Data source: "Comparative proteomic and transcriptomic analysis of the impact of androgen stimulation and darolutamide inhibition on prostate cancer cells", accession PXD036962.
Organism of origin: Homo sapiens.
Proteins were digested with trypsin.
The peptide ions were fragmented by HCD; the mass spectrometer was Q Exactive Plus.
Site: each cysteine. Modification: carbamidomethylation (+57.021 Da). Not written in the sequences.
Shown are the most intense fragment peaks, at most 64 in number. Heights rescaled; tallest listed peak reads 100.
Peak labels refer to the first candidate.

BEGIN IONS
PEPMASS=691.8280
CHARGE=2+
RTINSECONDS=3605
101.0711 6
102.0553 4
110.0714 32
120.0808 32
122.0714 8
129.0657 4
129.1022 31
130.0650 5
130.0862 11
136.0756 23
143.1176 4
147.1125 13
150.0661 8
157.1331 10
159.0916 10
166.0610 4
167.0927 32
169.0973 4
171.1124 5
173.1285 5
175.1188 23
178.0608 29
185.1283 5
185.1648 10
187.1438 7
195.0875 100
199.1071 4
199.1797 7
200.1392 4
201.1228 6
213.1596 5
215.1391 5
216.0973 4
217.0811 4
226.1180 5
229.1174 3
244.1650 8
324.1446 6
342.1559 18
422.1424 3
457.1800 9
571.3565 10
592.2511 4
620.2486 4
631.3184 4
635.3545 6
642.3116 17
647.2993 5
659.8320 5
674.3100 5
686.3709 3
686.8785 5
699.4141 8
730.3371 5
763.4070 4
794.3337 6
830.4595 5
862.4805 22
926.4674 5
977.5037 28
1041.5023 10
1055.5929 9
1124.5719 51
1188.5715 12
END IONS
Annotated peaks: 175.1188 (y1), 635.3545 (y5), 763.4070 (y6), 926.4674 (y7), 1041.5023 (y8), 1188.5715 (y9), 195.0875 (b2), 342.1559 (b3), 457.1800 (b4), 620.2486 (b5), 571.3565 (y5-CH4SO), 699.4141 (y6-CH4SO), 862.4805 (y7-CH4SO), 977.5037 (y8-CH4SO), 1124.5719 (y9-CH4SO), 324.1446 (b3-H2O), 167.0927 (a2), 592.2511 (a5), 659.8320 (prec-CH4SO++), 173.1285 (internal SL-CO), 201.1228 (internal SL), 216.0973 (internal QS), 101.0711 (imm Q), 110.0714 (imm H), 120.0808 (imm F), 136.0756 (imm Y)
Call: GHFDYQSLLM[Oxidation]R
Confidence in the match: secure, 99%
PTMs: oxidation on M10; Theoretical neutral mass: 1381.6449 Da; Precursor error: -2.5 ppm; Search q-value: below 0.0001; Protein match: Ubiquitin-conjugating enzyme E2 Z (UBE2Z, Q9H832); Residues: 306-316; Taxon: Homo sapiens; Observed mass: 1381.641 Da; Order not shown by the fragments: G1-H2, S7-M10